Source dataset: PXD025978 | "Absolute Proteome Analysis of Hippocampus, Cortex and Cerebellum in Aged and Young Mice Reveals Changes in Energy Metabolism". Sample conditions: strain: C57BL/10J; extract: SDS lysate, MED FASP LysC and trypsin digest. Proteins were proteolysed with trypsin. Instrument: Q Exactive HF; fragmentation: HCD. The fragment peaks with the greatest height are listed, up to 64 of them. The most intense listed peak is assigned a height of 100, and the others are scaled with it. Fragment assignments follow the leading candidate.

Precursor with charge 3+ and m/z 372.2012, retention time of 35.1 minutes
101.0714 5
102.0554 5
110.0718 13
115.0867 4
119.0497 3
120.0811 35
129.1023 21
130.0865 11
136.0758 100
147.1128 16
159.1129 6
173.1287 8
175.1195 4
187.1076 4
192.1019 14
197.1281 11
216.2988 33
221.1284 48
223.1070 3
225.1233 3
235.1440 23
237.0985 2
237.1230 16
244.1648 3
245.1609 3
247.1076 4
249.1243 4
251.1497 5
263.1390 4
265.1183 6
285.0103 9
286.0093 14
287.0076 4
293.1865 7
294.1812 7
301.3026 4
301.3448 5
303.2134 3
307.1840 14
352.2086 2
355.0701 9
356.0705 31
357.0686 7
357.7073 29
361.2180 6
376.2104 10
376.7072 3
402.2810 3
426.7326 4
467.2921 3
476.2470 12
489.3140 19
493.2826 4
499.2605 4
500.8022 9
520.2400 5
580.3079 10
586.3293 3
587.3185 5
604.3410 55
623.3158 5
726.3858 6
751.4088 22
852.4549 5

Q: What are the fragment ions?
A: y1 (147.1128) | y2 (303.2134) | y3 (402.2810) | y4 (489.3140) | y4++ (245.1609) | y5 (604.3410) | y6 (751.4088) | y6++ (376.2104) | y7 (852.4549) | y7++ (426.7326) | b2 (263.1390) | y1-H2O (129.1023) | y1-NH3 (130.0865) | y5-H2O (586.3293) | y5-NH3 (587.3185) | y8-H2O++ (499.2605) | a2 (235.1440) | internal SV-CO (159.1129) | internal SV (187.1076) | internal TF-CO (221.1284) | internal YT-CO (237.1230) | internal YT-H2O (247.1076) | internal TF (249.1243) | internal YT (265.1183) | immonium F (120.0811) | immonium Y (136.0758)

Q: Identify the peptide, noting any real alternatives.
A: VYTFN[Deamidated]SVRK (very high)

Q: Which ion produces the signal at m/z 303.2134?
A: At m/z 303.2134: y2, corresponding to the last 2 residues (RK), charge 1+.

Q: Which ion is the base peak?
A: Peak m/z 136.0758 -> immonium Y: the immonium ion of tyrosine.

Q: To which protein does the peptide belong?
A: Plasma membrane calcium-transporting ATPase 2 (Atp2b2, Q9R0K7), residues 554 to 562 (shared; other genes: 3).